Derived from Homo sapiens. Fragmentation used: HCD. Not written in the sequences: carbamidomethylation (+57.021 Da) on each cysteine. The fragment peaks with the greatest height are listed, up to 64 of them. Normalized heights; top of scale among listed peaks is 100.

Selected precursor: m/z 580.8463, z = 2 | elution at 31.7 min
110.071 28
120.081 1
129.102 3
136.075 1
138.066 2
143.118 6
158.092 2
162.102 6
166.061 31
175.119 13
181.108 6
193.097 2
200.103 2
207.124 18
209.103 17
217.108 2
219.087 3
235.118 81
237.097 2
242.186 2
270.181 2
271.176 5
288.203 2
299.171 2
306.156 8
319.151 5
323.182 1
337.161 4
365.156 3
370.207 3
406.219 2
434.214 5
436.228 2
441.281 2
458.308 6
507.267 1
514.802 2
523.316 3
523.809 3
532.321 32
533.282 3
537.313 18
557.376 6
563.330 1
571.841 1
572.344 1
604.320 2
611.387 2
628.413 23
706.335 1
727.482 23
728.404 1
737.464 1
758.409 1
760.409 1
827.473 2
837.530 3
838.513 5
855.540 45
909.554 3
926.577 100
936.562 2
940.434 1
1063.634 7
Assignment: PHAQVAVGILR
Probability correct: 99%
Modified residues: none; Chemical formula: C52H89N17O13; Precursor error: -3.9 ppm; Source protein: Glycogen debranching enzyme (AGL, P35573); Precursor neutral mass: 1159.678 Da
Labelled peaks: 175.119 [y1], 288.203 [y2], 458.308 [y4], 557.376 [y5], 628.413 [y6], 727.482 [y7], 855.540 [y8], 926.577 [y9], 1063.634 [y10], 532.321 [y10++], 235.118 [b2], 306.156 [b3], 434.214 [b4], 533.282 [b5], 604.320 [b6], 760.409 [b8], 158.092 [y1-NH3], 271.176 [y2-NH3], 441.281 [y4-NH3], 611.387 [y6-NH3], 838.513 [y8-NH3], 909.554 [y9-NH3], 523.809 [y10-NH3++], 217.108 [b2-H2O], 207.124 [a2], 406.219 [a4], 571.841 [parent-H2O++], 181.108 [internal HA-CO], 200.103 [internal AQ], 209.103 [internal HA], 270.181 [internal VAV], 299.171 [internal AQV], 337.161 [internal HAQ], 370.207 [internal AQVA], 436.228 [internal HAQV], 110.071 [Imm-H], 572.344 [parent-H2O++ isotope]